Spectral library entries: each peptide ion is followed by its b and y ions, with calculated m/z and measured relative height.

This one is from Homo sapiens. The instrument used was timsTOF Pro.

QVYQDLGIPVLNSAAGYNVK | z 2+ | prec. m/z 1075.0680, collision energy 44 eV
228.134 51 b2
523.287 90 y4
634.283 66 b5
651.346 71 y6
722.383 40 y7
747.367 41 b6
804.389 100 b7
917.473 37 b8
1232.663 48 y12
1345.747 36 y13
1402.769 43 y14

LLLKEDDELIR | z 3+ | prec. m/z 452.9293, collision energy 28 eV
288.203 43 y2
401.287 100 y3
509.264 65 y8++
530.330 56 y4
565.806 32 y9++
597.397 29 b5
645.357 30 y5
712.424 32 b6
760.384 20 y6
827.451 36 b7
889.426 52 y7
1017.521 33 y8
1130.605 38 y9

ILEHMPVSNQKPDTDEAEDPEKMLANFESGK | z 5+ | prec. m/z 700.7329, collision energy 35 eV
420.209 55 y4
493.277 20 b4
567.277 52 y5
624.317 85 b5
675.840 49 y12++
733.353 64 y13++
752.357 49 y7
833.393 100 y15++
853.414 46 b15++
865.441 39 y8
897.914 56 y16++
953.454 45 b17++
996.482 42 y9
1350.672 48 y12

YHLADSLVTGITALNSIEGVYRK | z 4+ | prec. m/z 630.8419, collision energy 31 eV
301.130 73 b2
565.346 52 y4
600.278 31 b5
622.367 34 y5
625.349 100 y11++
636.335 18 b12++
687.310 52 b6
732.414 73 y13++
751.410 40 y6
800.394 55 b7
811.449 86 y15++
951.526 11 y8
1057.531 9 b10
1065.569 39 y9
1178.653 48 y10

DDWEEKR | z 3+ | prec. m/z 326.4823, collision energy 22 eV
303.214 91 y2
374.193 11 y5++
432.257 100 y3
561.299 96 y4
747.378 98 y5

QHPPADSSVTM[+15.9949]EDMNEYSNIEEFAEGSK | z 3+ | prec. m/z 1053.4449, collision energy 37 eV
291.166 89 y3
491.246 61 y5
531.267 69 b5
638.314 49 y6
706.293 72 b13++
767.357 80 y7
771.814 62 b14++
893.356 87 b16++
896.400 39 y8
919.427 41 b9
974.888 100 b17++
1018.404 47 b18++
1020.474 39 b10
1120.454 45 y19++
1196.489 54 b21++
1210.559 8 y11
1334.544 24 b23++
1502.665 94 y13

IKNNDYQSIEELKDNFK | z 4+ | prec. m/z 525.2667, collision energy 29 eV
294.181 62 y2
470.272 67 b4
523.251 52 y4
568.303 100 y9++
585.299 44 b5
611.819 56 y10++
651.346 69 y5
764.430 70 y6
876.421 49 b7
893.473 80 y7
1022.515 18 y8

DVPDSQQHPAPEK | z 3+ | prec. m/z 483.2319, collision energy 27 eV
276.155 56 y2
373.208 48 y3
444.245 55 y4
511.257 37 y9++
541.298 60 y5
568.770 52 y10++
617.297 100 y11++
678.357 57 y6
1136.533 14 y10

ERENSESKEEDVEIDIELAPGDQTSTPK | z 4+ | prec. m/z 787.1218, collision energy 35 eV
432.245 27 y4
465.730 44 y9++
501.249 7 y10++
529.237 37 b4
609.765 30 b10++
616.269 18 b5
661.352 35 y6
667.279 38 b11++
716.813 5 b12++
745.311 25 b6
776.378 24 y7
781.334 32 b13++
832.343 3 b7
833.400 22 y8
837.876 44 b14++
895.390 100 b15++
930.453 80 y9
951.932 32 b16++
960.438 34 b8
1001.490 34 y10
1016.453 25 b17++
1072.995 18 b18++
1108.514 34 b19++
1114.574 26 y11
1218.523 3 b10
1243.616 9 y12

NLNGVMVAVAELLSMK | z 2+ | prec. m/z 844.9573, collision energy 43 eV
365.185 100 y3
791.433 44 y7
961.539 60 y9
1060.607 62 y10
1191.648 49 y11

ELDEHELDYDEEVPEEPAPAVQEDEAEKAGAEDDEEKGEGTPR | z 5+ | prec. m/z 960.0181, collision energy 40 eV
430.241 100 y4
437.225 72 y8++
616.305 81 y6
624.262 46 b5
630.257 58 b10++
694.778 42 b11++
745.324 40 y14++
753.305 36 b6
759.299 59 b12++
780.842 61 y15++
844.890 65 y16++
866.389 34 b7
909.411 62 y17++
944.930 59 y18++
981.416 44 b8
1002.485 15 y9
1144.479 34 b9
1154.492 27 b20++
1195.515 28 y22++
1259.506 6 b10
1329.094 46 y25++
1388.549 32 b11
1413.139 42 y27++
1517.591 46 b12
1616.660 15 b13
1618.699 48 b28++